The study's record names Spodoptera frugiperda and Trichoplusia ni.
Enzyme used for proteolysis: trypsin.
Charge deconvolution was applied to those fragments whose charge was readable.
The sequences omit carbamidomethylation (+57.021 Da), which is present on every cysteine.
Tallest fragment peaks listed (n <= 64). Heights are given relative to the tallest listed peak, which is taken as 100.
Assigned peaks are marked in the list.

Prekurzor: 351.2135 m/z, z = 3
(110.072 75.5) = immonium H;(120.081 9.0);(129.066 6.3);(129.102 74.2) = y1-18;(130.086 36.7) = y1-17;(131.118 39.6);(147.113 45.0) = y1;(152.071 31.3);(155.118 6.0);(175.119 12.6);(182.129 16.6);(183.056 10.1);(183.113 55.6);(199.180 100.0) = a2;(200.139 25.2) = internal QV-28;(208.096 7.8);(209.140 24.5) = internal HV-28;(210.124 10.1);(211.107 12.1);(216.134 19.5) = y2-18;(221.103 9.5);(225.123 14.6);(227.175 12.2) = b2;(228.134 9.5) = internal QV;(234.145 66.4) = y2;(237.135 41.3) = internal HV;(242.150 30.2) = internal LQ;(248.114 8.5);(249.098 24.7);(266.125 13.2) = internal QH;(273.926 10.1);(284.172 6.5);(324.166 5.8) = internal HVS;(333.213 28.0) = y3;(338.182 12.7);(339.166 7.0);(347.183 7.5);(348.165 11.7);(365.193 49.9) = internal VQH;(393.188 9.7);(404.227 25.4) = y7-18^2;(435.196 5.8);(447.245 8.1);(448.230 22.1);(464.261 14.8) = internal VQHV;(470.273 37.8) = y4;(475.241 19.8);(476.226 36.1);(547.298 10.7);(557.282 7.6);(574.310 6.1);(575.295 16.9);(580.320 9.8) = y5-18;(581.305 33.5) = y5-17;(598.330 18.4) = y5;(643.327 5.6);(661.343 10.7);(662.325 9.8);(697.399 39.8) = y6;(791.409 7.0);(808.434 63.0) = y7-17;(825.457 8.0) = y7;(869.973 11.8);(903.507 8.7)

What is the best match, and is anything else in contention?
  LLQVQHVSK (0.99)